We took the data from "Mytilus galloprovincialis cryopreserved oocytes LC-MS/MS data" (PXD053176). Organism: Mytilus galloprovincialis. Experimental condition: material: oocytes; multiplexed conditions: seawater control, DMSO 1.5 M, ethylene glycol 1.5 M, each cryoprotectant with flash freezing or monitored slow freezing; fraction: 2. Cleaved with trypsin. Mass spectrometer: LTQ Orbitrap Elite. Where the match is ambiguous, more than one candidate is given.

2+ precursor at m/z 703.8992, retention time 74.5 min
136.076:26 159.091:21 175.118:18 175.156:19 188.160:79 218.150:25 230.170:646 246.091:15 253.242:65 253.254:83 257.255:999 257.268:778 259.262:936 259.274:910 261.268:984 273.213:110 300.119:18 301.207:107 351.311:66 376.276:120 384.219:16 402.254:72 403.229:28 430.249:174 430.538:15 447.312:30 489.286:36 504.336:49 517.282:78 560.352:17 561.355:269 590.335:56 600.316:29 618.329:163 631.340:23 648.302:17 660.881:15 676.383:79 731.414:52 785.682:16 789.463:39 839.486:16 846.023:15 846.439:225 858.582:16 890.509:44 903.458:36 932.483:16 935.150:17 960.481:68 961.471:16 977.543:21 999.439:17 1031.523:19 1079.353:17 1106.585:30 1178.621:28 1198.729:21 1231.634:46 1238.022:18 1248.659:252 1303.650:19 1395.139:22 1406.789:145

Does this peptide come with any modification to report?
Yes. What should be reported: a TMT 6/10/11-plex tag on the N-terminus and a TMT 6/10/11-plex tag on K10.

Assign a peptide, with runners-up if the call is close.
- [+229.1629]-AESTLDGGAK[+229.1629] 0.99

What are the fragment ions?
230.170: cleaved tag, 273.213: a_1, 301.207: b_1, 376.276: y_1, 402.254: a_2, 430.249: b_2, 447.312: y_2, 504.336: y_3, 517.282: b_3, 561.355: y_4, 590.335: a_4, 600.316: b_4-H2O, 618.329: b_4, 676.383: y_5, 731.414: b_5, 789.463: y_6, 846.439: b_6, 890.509: y_7, 903.458: b_7, 932.483: a_8, 960.481: b_8, 977.543: y_8, 1031.523: b_9, 1106.585: y_9, 1406.789: precursor

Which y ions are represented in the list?
y1, y2, y3, y4, y5, y6, y7, y8 and y9.

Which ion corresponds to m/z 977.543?
That peak, m/z 977.543, is y_8: the last 8 residues (STLDGGAK), charge 1+.

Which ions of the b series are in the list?
b1, b2, b3, b4, b5, b6, b7, b8 and b9.